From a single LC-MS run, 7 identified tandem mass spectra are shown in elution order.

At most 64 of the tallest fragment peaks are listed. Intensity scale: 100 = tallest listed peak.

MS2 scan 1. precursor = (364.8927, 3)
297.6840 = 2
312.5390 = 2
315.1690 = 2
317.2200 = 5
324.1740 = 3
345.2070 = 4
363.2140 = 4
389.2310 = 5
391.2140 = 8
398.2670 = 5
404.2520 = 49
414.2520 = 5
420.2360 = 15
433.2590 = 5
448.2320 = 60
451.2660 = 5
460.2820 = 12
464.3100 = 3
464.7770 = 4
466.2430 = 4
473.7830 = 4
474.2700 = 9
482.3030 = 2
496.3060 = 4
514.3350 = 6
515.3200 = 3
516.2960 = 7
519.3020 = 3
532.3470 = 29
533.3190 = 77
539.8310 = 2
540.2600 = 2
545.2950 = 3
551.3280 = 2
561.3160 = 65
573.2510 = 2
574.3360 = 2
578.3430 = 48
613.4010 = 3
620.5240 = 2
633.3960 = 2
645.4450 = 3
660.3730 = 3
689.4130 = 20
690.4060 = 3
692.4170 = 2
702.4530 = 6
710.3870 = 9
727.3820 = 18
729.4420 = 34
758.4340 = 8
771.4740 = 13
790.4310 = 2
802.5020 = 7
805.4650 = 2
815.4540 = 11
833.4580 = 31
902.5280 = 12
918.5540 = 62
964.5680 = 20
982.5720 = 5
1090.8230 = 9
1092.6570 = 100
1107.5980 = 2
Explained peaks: 1092.66 -> prec+, 533.32 -> a5+, 561.32 -> b5+, 918.55 -> y9-H2O+, 448.23 -> b4+, 404.25 -> y4+, 833.46 -> b8+, 532.35 -> y5+, 689.41 -> b6+, 420.24 -> a4+, 815.45 -> b8-H2O+, 758.43 -> b7-H2O+, 391.21 -> b3+, 514.34 -> y5-H2O+, 702.45 -> y7+, 317.22 -> y3+, 433.26 -> y8++, 363.21 -> a3+, 345.21 -> b6++, 464.78 -> b9-H2O++, 473.78 -> b9++, 515.32 -> y5-NH3+, 690.41 -> b6+ M+1, 805.47 -> a8+
Peptide: RAYGLKSGLK (99%)

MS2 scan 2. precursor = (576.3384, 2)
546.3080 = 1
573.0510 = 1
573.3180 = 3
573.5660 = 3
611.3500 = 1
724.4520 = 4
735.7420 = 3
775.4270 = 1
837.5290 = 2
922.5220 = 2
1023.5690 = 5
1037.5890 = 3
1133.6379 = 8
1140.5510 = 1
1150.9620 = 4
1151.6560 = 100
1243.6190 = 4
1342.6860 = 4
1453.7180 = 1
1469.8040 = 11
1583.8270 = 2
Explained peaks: 1151.66 -> prec+, 1023.57 -> y8+, 922.52 -> y7+, 546.31 -> y4+, 775.43 -> y6+
Peptide: KTFTKWVNK (90%)

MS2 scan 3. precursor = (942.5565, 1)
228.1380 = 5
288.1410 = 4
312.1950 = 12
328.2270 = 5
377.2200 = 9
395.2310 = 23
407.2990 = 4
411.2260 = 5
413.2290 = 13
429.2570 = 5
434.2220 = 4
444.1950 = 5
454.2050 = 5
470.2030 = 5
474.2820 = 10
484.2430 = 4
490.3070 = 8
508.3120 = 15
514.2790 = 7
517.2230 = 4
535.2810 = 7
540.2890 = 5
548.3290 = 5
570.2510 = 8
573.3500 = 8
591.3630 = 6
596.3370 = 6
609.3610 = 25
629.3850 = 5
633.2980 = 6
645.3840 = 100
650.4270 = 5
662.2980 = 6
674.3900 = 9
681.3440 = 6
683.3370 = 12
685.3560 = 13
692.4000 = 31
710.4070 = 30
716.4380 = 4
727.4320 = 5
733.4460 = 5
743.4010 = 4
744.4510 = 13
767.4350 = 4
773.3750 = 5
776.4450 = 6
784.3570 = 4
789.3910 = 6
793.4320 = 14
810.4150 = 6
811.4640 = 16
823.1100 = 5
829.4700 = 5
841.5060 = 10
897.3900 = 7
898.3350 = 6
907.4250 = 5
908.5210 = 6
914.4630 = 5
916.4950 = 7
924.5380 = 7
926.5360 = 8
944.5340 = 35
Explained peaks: 645.38 -> y6+, 692.40 -> b7-H2O+, 710.41 -> b7+, 609.36 -> b6+, 395.23 -> b4+, 811.46 -> b8+, 508.31 -> b5+, 744.45 -> y7+, 312.20 -> int PIT, 841.51 -> y8+, 377.22 -> b4-H2O+, 490.31 -> b5-H2O+, 924.54 -> prec-H2O+, 548.33 -> y5+
Peptide: TPVPITTTL (99%)

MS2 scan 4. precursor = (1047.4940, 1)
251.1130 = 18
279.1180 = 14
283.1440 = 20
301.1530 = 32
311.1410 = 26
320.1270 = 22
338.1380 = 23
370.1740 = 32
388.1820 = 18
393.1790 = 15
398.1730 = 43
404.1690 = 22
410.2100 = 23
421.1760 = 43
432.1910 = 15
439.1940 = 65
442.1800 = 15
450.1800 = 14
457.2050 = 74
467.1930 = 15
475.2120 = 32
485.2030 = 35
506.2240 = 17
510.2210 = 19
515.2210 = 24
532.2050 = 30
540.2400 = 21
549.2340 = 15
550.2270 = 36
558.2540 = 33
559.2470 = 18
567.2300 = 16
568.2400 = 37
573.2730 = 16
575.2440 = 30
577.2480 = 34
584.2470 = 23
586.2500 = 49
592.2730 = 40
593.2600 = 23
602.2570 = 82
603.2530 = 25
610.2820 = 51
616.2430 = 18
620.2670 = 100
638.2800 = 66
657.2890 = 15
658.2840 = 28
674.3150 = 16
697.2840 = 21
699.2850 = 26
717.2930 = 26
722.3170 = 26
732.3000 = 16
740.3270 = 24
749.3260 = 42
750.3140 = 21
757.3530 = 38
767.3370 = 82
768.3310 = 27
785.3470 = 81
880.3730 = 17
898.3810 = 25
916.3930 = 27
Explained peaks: 620.27 -> b6-H2O+, 767.34 -> b7-H2O+, 785.35 -> b7+, 457.21 -> b5-H2O+, 638.28 -> b6+, 610.28 -> a6+, 398.17 -> int SYF, 757.35 -> a7+, 485.20 -> int SSYF, 370.17 -> b4-H2O+, 475.21 -> b5+, 301.15 -> b3+, 916.39 -> b8+, 768.33 -> b7-NH3+, 898.38 -> b8-H2O+, 338.14 -> int SSY, 410.21 -> y3+, 320.13 -> int SSY-H2O, 388.18 -> b4+, 573.27 -> y4+, 442.18 -> int YFM
Peptide: AQTSSYFML (99%)

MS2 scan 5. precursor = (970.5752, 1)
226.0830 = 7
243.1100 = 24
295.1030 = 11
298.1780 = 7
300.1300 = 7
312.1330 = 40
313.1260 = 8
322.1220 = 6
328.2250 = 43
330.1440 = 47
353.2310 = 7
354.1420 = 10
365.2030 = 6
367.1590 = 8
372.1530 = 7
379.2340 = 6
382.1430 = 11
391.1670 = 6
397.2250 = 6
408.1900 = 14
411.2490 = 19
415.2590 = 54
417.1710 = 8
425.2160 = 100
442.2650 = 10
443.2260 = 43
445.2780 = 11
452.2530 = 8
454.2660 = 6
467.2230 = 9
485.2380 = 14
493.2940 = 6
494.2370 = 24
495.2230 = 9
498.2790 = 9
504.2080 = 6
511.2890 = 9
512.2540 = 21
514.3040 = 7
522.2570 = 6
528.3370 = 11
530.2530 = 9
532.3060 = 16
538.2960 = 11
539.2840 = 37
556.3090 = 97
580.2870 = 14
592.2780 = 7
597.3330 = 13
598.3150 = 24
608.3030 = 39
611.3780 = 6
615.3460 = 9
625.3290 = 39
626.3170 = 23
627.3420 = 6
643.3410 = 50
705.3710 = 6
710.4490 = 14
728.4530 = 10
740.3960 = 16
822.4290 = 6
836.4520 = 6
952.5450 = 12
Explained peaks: 425.22 -> b4-H2O+, 556.31 -> b5+, 415.26 -> y4+, 643.34 -> b6+, 330.14 -> b3+, 328.23 -> y3+, 443.23 -> b4+, 625.33 -> b6-H2O+, 539.28 -> b5-NH3+, 243.11 -> b2+, 626.32 -> b6-NH3+, 740.40 -> b7+, 710.45 -> y7-H2O+, 952.55 -> prec-H2O+, 528.34 -> y5+, 538.30 -> b5-H2O+, 442.27 -> int QSLL, 728.45 -> y7+, 615.35 -> a6+, 298.18 -> int LSP, 836.45 -> b8-NH3+
Peptide: NQSLLSPLV (99%)

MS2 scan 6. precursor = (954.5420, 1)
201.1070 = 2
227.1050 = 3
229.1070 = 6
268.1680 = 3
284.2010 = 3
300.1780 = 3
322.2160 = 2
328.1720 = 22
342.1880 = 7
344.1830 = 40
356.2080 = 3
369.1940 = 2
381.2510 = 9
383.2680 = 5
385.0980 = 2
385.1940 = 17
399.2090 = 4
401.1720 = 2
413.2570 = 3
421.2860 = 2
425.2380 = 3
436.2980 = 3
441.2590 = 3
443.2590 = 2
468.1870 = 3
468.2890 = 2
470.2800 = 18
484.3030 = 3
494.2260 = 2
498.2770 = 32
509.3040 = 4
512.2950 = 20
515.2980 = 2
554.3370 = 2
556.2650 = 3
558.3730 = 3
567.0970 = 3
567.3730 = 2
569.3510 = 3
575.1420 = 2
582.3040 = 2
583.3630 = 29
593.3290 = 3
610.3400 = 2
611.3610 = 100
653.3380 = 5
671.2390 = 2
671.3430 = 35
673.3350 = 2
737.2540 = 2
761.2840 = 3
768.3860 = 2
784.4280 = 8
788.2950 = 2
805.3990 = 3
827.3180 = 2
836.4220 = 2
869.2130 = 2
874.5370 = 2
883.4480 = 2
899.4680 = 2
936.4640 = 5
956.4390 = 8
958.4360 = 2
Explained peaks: 611.36 -> b6+, 344.18 -> y3+, 671.34 -> y6+, 583.36 -> a6+, 328.17 -> int PMV, 512.30 -> b5+, 381.25 -> b4+, 784.43 -> y7+, 342.19 -> int LPM, 653.34 -> y6-H2O+, 441.26 -> int LPMV, 227.11 -> int PE, 284.20 -> b3+, 425.24 -> y4-H2O+, 484.30 -> a5+, 443.26 -> y4+
Peptide: GILPMVPEV (99%)

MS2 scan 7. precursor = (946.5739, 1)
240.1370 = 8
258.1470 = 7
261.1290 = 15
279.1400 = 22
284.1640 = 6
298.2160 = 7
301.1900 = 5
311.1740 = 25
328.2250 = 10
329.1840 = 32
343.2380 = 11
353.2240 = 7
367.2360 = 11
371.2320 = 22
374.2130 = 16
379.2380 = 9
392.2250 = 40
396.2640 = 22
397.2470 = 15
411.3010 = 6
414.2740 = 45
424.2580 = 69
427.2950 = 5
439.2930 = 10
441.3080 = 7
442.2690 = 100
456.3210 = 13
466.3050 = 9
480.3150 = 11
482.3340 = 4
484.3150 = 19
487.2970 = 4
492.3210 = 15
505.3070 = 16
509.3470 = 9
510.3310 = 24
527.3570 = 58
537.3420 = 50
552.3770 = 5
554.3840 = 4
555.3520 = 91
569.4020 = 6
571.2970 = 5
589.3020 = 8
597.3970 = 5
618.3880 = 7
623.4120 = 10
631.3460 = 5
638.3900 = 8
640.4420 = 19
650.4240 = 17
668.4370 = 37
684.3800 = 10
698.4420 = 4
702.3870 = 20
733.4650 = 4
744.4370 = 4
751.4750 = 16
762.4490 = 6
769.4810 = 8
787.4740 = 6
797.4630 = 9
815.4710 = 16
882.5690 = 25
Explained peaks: 442.27 -> b5+, 555.35 -> b6+, 424.26 -> b5-H2O+, 527.36 -> a6+, 537.34 -> b6-H2O+, 414.27 -> a5+, 392.23 -> y3+, 668.44 -> b7+, 329.18 -> b4+, 882.57 -> prec-CH4SO+, 311.17 -> b4-H2O+, 371.23 -> int LGSL, 279.14 -> y2+, 640.44 -> a7+, 650.42 -> b7-H2O+, 751.48 -> b8-CH4SO+, 505.31 -> y4+, 815.47 -> b8+, 374.21 -> y3-H2O+, 261.13 -> y2-H2O+, 328.23 -> y3-CH4SO+, 797.46 -> b8-H2O+, 240.14 -> int LGS-H2O, 258.15 -> int LGS, 618.39 -> y5+, 441.31 -> y4-CH4SO+, 762.45 -> y7+, 787.47 -> a8+, 301.19 -> a4+, 427.30 -> int SLIL, 698.44 -> y7-CH4SO+, 744.44 -> y7-H2O+, 487.30 -> y4-H2O+
Peptide: ALGSLILM(+15.99)I (99%)

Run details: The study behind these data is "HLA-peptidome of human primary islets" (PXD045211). The analysed material came from Homo sapiens. The samples were not digested with a protease. Data acquired on timsTOF SCP.